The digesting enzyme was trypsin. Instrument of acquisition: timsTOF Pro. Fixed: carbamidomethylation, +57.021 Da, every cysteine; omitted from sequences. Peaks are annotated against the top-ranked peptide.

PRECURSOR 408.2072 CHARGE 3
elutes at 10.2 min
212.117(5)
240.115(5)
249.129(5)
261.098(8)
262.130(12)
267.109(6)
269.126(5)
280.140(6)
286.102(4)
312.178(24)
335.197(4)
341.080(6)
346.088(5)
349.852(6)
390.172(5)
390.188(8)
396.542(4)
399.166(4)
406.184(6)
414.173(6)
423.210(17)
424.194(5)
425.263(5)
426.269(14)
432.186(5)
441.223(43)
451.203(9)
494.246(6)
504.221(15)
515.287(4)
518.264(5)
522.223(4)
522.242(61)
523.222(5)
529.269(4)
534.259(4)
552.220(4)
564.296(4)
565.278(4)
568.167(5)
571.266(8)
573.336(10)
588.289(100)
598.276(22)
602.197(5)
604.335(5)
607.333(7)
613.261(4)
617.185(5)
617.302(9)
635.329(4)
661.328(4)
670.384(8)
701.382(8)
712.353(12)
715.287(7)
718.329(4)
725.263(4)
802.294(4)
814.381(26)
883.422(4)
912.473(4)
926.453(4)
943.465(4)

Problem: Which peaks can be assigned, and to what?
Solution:
m/z 312.178: y2 +HR
m/z 441.223: y3 +E
m/z 588.289: y4 +F
m/z 701.382: y5 +I
m/z 943.465: y8 +AGN
m/z 280.140: b3 +HAA
m/z 522.242: b6 +AGN
m/z 635.329: b7 +I
m/z 423.210: y3-18
m/z 424.194: y3-17
m/z 571.266: y4-17
m/z 926.453: y8-17
m/z 262.130: b3-18
m/z 390.188: b5-18
m/z 494.246: a6
m/z 607.333: a7
m/z 267.109: int EH

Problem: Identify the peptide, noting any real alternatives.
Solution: HAAAGNIFEHR
Posterior probability: 0.98
Alternative assignments: none in contention

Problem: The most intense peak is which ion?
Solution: m/z 588.289, ion y4, the last 4 residues (FEHR), charge 1+.

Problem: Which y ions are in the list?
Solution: y2, y3, y4, y5 and y8.

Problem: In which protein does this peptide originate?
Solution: MADS-box domain-containing protein (EDS130_LOCUS18269, A0A814LP28, Adineta ricciae), residues 90 to 100 (other genes whose proteins hold it: 5).